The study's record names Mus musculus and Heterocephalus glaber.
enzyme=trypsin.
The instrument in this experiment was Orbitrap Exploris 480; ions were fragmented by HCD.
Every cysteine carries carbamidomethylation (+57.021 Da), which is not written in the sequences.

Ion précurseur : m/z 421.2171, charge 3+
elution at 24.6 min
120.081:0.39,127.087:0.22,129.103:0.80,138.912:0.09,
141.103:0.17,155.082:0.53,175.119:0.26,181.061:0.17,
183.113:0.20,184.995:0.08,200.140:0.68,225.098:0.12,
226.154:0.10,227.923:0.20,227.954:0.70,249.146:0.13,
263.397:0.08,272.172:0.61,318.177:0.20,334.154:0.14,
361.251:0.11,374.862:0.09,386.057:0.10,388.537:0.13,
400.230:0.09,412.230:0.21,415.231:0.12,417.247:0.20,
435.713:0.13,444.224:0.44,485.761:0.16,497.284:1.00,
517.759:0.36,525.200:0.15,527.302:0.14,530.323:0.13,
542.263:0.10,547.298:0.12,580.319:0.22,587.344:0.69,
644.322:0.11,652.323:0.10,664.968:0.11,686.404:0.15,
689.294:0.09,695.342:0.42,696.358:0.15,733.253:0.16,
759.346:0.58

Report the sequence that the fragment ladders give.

A precursor at m/z 421.2171 with charge 3+ means a neutral mass of 1260.629 Da.

y-ion ladder, read starting at the C-terminus, from H2O plus a proton (19.018):
y1 175.119: +156.101 = R
y2 272.172: +97.053 = P
y3 400.230: +128.058 = Q
y4 497.284: +97.054 = P
y5 644.322: +147.038 = M(+15.99)
y6 759.346: +115.024 = D
Intact peptide (MH+) less the final y ion: 502.29 = unidentified residues

From these steps alone: (502.29 Da)DM(ox)PQPR.

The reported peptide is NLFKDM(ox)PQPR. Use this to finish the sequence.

The gap of 502.29 is NLFK, calculated 502.290.
The whole peptide comes to 1260.628 Da, against 1260.629 measured.

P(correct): 99%
Fragment ions: 120.081 [imm(F)], 175.119 [y1], 200.140 [a2], 249.146 [y4^2], 272.172 [y2], 400.230 [y3], 435.713 [y7-17^2], 444.224 [y7^2], 485.761 [y8-64^2], 497.284 [y4], 517.759 [y8^2], 580.319 [y5-64], 644.322 [y5], 759.346 [y6]